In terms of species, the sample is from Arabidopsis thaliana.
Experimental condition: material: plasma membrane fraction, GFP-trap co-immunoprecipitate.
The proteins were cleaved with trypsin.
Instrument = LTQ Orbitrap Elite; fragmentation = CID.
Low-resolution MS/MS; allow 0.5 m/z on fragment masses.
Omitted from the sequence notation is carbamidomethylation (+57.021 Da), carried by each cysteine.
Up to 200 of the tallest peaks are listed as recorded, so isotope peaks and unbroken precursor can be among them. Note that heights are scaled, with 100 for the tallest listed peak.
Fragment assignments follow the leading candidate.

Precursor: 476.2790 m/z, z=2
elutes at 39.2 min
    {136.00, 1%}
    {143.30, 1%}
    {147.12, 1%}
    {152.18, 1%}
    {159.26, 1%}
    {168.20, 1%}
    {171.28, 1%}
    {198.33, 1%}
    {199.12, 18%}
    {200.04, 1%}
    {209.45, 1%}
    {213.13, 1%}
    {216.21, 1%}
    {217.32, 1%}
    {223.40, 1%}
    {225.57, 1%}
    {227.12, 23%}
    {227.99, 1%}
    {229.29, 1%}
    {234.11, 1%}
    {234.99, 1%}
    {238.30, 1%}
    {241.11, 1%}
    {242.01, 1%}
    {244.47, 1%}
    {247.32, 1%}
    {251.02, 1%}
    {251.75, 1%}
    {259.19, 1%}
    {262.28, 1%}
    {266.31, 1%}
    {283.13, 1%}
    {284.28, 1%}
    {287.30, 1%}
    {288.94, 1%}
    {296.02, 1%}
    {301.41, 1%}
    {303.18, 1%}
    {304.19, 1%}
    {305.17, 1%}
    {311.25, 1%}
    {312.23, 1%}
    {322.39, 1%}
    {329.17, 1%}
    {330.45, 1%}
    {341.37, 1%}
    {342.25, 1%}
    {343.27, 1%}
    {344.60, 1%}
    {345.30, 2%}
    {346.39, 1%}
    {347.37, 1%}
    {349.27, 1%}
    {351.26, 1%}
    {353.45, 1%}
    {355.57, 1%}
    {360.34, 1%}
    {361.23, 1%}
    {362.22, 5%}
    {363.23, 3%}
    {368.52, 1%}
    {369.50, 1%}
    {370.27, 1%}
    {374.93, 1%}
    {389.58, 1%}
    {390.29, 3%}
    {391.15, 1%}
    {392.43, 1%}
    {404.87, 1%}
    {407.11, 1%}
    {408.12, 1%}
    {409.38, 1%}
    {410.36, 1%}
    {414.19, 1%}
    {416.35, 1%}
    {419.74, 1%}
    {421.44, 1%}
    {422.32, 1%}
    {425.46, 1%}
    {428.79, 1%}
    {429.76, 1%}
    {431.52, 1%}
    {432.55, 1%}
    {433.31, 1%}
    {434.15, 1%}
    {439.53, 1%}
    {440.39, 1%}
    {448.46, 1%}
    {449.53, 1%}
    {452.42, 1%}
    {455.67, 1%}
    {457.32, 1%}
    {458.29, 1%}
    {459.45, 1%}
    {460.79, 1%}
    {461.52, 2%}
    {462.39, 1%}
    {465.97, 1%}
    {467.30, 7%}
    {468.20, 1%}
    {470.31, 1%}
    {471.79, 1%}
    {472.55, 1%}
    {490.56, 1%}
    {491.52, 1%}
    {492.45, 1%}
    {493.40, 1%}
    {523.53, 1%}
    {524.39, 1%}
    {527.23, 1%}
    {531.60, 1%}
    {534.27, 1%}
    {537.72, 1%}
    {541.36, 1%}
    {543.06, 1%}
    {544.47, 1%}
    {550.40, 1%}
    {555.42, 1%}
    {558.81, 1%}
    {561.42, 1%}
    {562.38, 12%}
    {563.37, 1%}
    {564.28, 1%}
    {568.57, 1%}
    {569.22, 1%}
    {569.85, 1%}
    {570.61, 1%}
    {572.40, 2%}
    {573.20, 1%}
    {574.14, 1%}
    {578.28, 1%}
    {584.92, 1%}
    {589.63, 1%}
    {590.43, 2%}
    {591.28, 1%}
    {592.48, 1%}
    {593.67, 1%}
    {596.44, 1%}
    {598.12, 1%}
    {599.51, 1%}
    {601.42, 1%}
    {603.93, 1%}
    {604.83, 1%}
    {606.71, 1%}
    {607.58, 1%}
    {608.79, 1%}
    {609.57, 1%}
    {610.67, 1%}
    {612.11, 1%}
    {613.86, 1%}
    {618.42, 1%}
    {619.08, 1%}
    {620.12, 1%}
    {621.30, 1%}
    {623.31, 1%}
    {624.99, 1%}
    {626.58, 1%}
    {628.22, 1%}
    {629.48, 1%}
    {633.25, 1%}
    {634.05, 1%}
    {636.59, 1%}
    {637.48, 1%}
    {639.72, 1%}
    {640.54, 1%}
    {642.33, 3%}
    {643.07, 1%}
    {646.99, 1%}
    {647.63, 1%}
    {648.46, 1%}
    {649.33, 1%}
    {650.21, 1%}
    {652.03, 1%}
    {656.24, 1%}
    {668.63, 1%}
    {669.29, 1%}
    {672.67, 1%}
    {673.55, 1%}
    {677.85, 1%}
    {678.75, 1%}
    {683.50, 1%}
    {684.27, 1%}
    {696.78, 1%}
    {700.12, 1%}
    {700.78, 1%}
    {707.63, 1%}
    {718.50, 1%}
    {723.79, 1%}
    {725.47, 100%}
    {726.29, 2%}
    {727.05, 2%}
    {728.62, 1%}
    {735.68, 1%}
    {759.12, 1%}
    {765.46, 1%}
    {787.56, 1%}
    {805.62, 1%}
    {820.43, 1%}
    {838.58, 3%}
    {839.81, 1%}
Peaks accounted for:
562.38 y6
725.47 y7
838.58 y8
227.12 b2
390.29 b3
199.12 a2
467.30 parent-H2O^2+
391.15 b3 iso1
563.37 y6 iso1
726.29 y7 iso1
Peptide: LLYSLGASK
Estimated probability: 99%
Mods: none | Calculated monoisotopic mass: 950.5437 Da | Backbone bonds with an ion: 3 of 8 | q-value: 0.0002